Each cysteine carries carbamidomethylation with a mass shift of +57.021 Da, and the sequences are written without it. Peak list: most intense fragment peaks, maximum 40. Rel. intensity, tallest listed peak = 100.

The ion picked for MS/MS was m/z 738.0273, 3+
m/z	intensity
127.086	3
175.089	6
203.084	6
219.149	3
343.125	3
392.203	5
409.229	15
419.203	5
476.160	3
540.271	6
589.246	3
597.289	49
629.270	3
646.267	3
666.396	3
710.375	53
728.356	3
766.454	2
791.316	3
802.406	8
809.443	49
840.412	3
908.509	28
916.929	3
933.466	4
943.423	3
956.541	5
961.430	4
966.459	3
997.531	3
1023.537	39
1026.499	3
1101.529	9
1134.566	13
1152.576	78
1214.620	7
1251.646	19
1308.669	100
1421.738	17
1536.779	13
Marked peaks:
- 409.23: y3
- 540.27: y4
- 597.29: y5
- 710.38: y6
- 809.44: y7
- 908.51: y8
- 1023.54: y9
- 1152.58: y10
- 1251.65: y11
- 1308.67: y12
- 1536.78: y14
- 203.08: b2
- 791.32: b8
- 961.43: b10
- 392.20: y3-NH3
- 1134.57: y10-H2O
- 943.42: b10-H2O
- 175.09: a2
Call: AMIDSSADLGVEDVVIGMPHR
Confidence: 99%
Modifications: none
Chemical formula: C93H154N26O32S2
Theoretical neutral mass: 2211.0664 Da
Mass error: -2.9 ppm
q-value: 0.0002

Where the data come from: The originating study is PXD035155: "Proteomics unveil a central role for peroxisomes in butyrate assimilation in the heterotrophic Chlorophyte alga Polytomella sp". This one is from Polytomella sp. SAG 198.80. The study asks which metabolic pathways let the non-photosynthetic green alga Polytomella sp. assimilate butyrate, a volatile fatty acid found in dark fermentation effluents. Cells were grown on acetate or butyrate at 1 gC/L, sampled in exponential phase and compared by label-free quantitative proteomics, with three biological replicates per carbon source. The digest was prepared with trypsin. Acquisition instrument: Q Exactive HF.